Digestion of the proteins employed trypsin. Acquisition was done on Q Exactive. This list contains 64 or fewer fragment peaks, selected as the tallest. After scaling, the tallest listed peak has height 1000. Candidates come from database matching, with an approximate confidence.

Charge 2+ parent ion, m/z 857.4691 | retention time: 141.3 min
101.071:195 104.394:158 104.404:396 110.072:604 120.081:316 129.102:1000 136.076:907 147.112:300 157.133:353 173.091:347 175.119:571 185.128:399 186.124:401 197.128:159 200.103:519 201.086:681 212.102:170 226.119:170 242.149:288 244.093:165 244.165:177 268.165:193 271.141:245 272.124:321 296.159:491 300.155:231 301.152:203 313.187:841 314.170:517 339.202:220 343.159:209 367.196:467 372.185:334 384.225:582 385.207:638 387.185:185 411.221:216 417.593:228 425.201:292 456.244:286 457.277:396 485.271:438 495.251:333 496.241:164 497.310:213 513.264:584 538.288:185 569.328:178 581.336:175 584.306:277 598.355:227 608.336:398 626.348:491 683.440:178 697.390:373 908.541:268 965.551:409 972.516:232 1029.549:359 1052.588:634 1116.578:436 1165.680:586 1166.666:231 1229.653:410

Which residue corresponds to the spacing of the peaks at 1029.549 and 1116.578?
The observed gap, 87.029, agrees with the residue mass of serine (S), 87.032.

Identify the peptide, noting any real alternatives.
{"GKDAILSGPAGGIVGM[+15.9949]VR": "99%"}

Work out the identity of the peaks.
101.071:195 [unknown] 104.394:158 [unknown] 104.404:396 [unknown] 110.072:604 [unknown] 120.081:316 [unknown] 129.102:1000 [unknown] 136.076:907 [unknown] 147.112:300 [unknown] 157.133:353 [unknown] 173.091:347 [unknown] 175.119:571 [y1] 185.128:399 [unknown] 186.124:401 [b2] 197.128:159 [unknown] 200.103:519 [unknown] 201.086:681 [unknown] 212.102:170 [unknown] 226.119:170 [unknown] 242.149:288 [unknown] 244.093:165 [unknown] 244.165:177 [unknown] 268.165:193 [unknown] 271.141:245 [unknown] 272.124:321 [unknown] 296.159:491 [unknown] 300.155:231 [unknown] 301.152:203 [b3] 313.187:841 [unknown] 314.170:517 [unknown] 339.202:220 [unknown] 343.159:209 [unknown] 367.196:467 [unknown] 372.185:334 [b4] 384.225:582 [unknown] 385.207:638 [unknown] 387.185:185 [unknown] 411.221:216 [unknown] 417.593:228 [unknown] 425.201:292 [unknown] 456.244:286 [unknown] 457.277:396 [a5] 485.271:438 [b5] 495.251:333 [unknown] 496.241:164 [unknown] 497.310:213 [unknown] 513.264:584 [unknown] 538.288:185 [unknown] 569.328:178 [b13++] 581.336:175 [b6-NH3] 584.306:277 [unknown] 598.355:227 [b6] 608.336:398 [unknown] 626.348:491 [unknown] 683.440:178 [unknown] 697.390:373 [unknown] 908.541:268 [unknown] 965.551:409 [y11-CH4SO] 972.516:232 [y10] 1029.549:359 [y11] 1052.588:634 [y12-CH4SO] 1116.578:436 [y12] 1165.680:586 [unknown] 1166.666:231 [unknown] 1229.653:410 [y13]

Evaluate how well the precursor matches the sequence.
The theoretical value, m/z 857.4694, yields a relative error of -0.4 ppm.